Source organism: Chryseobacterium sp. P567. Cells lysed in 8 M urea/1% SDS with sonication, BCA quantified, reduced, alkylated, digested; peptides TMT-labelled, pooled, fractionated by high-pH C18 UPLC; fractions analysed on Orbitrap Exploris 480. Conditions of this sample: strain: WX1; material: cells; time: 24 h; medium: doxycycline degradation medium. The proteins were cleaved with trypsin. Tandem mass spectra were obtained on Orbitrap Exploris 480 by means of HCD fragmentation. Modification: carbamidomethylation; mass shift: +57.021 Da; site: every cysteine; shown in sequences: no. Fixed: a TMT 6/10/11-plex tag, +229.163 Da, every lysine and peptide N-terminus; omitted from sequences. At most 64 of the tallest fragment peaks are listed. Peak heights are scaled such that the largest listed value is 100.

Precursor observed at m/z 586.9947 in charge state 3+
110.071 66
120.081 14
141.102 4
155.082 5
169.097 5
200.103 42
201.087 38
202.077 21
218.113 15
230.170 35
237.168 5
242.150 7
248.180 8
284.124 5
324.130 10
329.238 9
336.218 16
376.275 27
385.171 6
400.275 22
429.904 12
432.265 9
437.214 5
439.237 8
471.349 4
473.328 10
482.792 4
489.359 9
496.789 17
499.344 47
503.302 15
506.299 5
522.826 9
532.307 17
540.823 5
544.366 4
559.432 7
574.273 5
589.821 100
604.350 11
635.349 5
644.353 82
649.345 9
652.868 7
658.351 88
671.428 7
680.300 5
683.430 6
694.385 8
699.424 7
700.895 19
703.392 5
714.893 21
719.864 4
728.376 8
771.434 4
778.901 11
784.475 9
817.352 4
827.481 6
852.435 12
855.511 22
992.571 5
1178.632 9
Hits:
1) VAVPSTAHADHLIQA: confident, 99%
Precursor error: -0.3 ppm
Matched intensity: 59%
Backbone bonds with an ion: 12 of 14
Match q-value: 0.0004
Neutral mass: 1757.962 Da
Residues the ladder does not order: P4-S5, Q14-A15
Fragment matches:
b10++: 589.82
b11++: 658.35
immonium H: 110.07
b3: 499.34
y2-H2O: 200.10
y2-NH3: 201.09
intact tag: 230.17
b2: 400.28
b7: 855.51
b12++: 714.89
b9++: 532.31
b8++: 496.79
y2: 218.11
internal HAD: 324.13
b11-H2O++: 649.35
b10: 1178.63
b6: 784.48
b1: 329.24
internal IQ: 242.15
b5: 683.43
b8: 992.57
internal ADHL: 437.21
a3: 471.35
b13++: 771.43